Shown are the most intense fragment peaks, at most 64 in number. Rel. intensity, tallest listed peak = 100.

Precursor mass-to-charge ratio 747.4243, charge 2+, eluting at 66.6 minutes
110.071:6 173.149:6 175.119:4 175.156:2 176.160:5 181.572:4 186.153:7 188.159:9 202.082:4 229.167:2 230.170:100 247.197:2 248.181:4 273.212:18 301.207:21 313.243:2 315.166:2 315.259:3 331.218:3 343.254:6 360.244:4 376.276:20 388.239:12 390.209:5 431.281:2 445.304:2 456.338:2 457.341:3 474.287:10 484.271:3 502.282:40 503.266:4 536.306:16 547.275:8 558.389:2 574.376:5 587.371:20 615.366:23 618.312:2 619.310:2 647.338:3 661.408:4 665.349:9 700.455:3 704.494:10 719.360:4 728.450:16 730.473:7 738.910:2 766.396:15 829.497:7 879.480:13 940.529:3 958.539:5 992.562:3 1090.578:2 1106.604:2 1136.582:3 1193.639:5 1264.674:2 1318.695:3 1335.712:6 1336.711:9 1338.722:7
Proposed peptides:
* (+229.16)-ASNILTEC(+57.02)K(+229.16) (secure)
Chemical formula: C58[13C]8H114N14[15N]2O20S
Monoisotopic mass: 1492.8325 Da
Precursor error: +1.0 ppm
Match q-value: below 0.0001
Observed mass: 1492.834 Da
Assignments: 376.28 = y(1)+, 536.31 = y(2)+, 665.35 = y(3)+, 766.40 = y(4)+, 879.48 = y(5)+, 992.56 = y(6)+, 1106.60 = y(7)+, 1193.64 = y(8)+, 301.21 = b(1)+, 388.24 = b(2)+, 502.28 = b(3)+, 615.37 = b(4)+, 728.45 = b(5)+, 829.50 = b(6)+, 958.54 = b(7)+, 647.34 = y(3)-H2O+, 484.27 = b(3)-H2O+, 940.53 = b(7)-H2O+, 273.21 = a(1)+, 360.24 = a(2)+, 474.29 = a(3)+, 587.37 = a(4)+, 700.46 = a(5)+, 738.91 = p-NH3++, 202.08 = internal SN, 315.17 = internal SNI, 230.17 = whole tag

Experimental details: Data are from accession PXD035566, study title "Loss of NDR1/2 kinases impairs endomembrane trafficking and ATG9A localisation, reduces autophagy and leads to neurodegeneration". Organism(s): Mus musculus. Experimental condition: strain: C57BL/6J background; material: hippocampus; time: postnatal day 20; extract: total proteome (phospho-enrichment flow-through), high-pH reversed-phase fraction; tmt mix: 5 control and 5 Ndr1/2 double knockout hippocampi; fraction: high-pH fraction 4. The enzyme used for digestion was trypsin. The instrument was Orbitrap Eclipse, and the fragmentation method was HCD.